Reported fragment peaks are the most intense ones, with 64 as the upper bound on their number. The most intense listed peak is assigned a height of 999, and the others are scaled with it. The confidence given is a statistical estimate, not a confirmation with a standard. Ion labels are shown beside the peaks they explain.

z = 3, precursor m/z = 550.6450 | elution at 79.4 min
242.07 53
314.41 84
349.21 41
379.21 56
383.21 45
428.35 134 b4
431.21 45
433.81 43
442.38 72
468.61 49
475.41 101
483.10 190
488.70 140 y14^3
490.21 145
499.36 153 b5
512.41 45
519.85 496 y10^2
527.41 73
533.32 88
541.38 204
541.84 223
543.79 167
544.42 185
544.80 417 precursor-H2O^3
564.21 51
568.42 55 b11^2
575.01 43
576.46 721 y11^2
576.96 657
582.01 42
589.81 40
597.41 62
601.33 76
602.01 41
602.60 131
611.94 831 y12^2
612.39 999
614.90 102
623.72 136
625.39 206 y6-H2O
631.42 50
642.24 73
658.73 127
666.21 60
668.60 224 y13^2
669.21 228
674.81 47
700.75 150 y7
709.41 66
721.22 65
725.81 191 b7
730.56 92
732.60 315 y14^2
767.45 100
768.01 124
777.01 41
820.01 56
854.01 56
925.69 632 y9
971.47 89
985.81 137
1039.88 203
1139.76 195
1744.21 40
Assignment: VSQLALLPQGKPEAAK
Match confidence: 0.99
Alternative assignments: none found
Explained intensity: 43%; Cleavages seen: 8 of 15; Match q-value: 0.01; Source protein: Succinate dehydrogenase and fumarate reductase iron-sulfur protein (sdhB, A0A975B7D5); Protein's organism: Desulfonema limicola

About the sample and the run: Derived from Desulfonema limicola str. Jadebusen. Conditions of this sample: strain: Jadebusen; material: cells; extract: whole-cell urea/thiourea lysate, tryptic in-solution digest (shotgun). For digestion, trypsin was used. The instrument was Bruker Daltonics amaZon series. Expect fragment mass errors of up to 0.5 m/z.